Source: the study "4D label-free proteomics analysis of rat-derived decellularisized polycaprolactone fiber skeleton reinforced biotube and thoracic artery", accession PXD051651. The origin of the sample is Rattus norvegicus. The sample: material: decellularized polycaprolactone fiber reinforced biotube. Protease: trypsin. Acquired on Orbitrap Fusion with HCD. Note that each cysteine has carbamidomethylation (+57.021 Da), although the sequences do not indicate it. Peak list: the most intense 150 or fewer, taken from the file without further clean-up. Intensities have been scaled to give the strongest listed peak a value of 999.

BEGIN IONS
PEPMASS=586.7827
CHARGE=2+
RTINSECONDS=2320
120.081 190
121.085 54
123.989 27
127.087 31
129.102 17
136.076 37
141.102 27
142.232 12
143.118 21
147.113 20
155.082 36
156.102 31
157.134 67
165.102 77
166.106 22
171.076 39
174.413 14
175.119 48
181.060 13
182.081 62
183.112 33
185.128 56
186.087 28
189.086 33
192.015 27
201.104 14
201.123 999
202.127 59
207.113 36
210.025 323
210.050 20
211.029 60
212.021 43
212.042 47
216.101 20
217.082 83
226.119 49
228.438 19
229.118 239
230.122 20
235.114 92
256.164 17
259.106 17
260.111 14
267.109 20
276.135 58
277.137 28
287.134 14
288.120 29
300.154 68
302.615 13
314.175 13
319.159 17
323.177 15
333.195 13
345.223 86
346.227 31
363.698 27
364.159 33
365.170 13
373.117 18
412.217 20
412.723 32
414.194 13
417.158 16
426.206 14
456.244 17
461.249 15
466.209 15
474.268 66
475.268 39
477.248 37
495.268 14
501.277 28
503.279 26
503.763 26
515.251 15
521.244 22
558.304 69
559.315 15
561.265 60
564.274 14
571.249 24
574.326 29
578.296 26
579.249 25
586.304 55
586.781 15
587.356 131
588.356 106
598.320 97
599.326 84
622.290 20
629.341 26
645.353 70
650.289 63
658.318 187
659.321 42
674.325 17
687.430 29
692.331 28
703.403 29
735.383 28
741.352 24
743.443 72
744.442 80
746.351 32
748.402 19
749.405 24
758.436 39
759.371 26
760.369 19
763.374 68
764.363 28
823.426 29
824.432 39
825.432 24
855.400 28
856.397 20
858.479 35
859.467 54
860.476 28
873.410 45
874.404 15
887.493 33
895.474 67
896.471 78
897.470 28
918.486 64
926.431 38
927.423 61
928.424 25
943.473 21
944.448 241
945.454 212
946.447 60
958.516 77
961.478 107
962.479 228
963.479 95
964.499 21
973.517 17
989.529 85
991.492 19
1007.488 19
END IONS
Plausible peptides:
1) DIANTPHELY 0.99
Calculated monoisotopic mass: 1171.5510 Da
Matched intensity: 34%
Bonds covered: 6 of 9
From protein: Collagen alpha-2(VI) chain (Col6a2, A6JKC0)
Residues: 211-220
Precursor neutral mass: 1171.551 Da
Cleavage: one end was not made by the enzyme
Peak annotations: y1 (182.081), y4 (561.265), y5 (658.318), y6 (759.371), y7 (873.410), y8 (944.448), b2 (229.118), b3 (300.154), b4 (414.194), b5 (515.251), b9 (991.492), y6-H2O (741.352), y7-H2O (855.400), y8-H2O (926.431), y8-NH3 (927.423), a2 (201.123), prec 2+ (586.781), ANT internal (287.134), PHE internal (364.159), PHEL internal (477.248), immonium Y (136.076), a2 isotope (202.127), b2 isotope (230.122), y5 isotope (659.321), y6 isotope (760.369), y7-H2O isotope (856.397), y8-NH3 isotope (928.424), y8 isotope (945.454)